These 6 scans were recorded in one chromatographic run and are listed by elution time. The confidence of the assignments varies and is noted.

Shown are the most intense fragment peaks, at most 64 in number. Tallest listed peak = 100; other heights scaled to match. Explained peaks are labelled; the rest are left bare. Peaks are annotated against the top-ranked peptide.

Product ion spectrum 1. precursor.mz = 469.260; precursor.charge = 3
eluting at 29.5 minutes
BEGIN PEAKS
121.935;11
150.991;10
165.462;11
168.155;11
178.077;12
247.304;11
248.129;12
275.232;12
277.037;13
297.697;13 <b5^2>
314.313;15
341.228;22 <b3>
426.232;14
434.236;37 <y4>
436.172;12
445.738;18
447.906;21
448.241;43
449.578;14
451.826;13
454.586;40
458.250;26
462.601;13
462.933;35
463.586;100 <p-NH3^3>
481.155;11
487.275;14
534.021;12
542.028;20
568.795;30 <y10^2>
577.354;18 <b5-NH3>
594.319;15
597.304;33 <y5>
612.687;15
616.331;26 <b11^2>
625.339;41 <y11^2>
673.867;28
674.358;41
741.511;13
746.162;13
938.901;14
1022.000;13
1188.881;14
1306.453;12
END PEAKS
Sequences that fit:
1. RLAPRSQYTTGR (prob. 99%)
Theoretical neutral mass: 1404.7586 Da | Neutral mass: 1404.758 Da

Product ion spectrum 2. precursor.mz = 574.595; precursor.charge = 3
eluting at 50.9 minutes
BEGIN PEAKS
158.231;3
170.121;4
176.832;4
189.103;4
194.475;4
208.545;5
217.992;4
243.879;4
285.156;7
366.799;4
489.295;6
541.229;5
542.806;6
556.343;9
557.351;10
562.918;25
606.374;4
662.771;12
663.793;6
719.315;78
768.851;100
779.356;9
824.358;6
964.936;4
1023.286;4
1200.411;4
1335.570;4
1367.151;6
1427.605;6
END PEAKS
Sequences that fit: unassigned
Neutral mass: 1720.763 Da

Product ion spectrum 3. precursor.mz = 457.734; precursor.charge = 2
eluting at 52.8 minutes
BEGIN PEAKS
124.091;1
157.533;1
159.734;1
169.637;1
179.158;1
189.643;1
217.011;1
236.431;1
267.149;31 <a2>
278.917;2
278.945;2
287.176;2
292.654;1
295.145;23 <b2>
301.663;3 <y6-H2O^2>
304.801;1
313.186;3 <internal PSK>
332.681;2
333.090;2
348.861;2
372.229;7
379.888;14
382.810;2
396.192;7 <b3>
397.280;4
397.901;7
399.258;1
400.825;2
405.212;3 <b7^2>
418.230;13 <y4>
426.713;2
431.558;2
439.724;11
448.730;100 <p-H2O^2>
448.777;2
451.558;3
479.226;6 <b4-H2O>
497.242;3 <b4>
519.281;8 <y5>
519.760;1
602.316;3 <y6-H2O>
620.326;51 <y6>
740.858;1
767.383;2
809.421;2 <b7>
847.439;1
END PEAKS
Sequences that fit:
1. FFTTPSKS (prob. 90%)
Theoretical neutral mass: 913.4545 Da | Neutral mass: 913.453 Da

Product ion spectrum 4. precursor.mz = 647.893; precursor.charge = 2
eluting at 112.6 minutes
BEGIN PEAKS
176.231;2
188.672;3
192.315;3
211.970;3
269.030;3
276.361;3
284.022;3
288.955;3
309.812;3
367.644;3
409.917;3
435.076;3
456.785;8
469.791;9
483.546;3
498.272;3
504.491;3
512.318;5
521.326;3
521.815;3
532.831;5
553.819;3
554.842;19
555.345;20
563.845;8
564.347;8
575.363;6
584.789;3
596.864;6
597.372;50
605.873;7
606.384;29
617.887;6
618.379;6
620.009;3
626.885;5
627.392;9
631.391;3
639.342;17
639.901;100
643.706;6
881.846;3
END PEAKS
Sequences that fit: no peptide assigned
Neutral mass: 1293.771 Da

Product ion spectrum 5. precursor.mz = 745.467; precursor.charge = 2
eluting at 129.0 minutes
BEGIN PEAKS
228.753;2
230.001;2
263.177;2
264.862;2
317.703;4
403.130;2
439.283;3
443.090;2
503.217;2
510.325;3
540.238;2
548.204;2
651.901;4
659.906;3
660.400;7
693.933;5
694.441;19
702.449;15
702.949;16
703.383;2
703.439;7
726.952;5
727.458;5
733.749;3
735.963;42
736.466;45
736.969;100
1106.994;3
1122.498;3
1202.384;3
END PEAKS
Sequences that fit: no peptide assigned
Neutral mass: 1488.919 Da

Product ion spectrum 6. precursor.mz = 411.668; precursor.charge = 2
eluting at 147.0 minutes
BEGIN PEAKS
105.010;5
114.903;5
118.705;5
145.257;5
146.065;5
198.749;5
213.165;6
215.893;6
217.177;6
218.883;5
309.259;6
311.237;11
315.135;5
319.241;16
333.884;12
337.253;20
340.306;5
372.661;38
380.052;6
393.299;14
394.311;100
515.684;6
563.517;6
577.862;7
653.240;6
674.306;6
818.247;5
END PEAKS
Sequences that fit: no confident match
Neutral mass: 821.321 Da

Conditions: The biological material was derived from Homo sapiens. Conditions of this sample: material: peripheral blood mononuclear cells; clinical group: acute myeloid leukemia; extract: HLA-bound peptides (immunoprecipitation). No protease was used to prepare these peptides. How were the ions fragmented? By CID.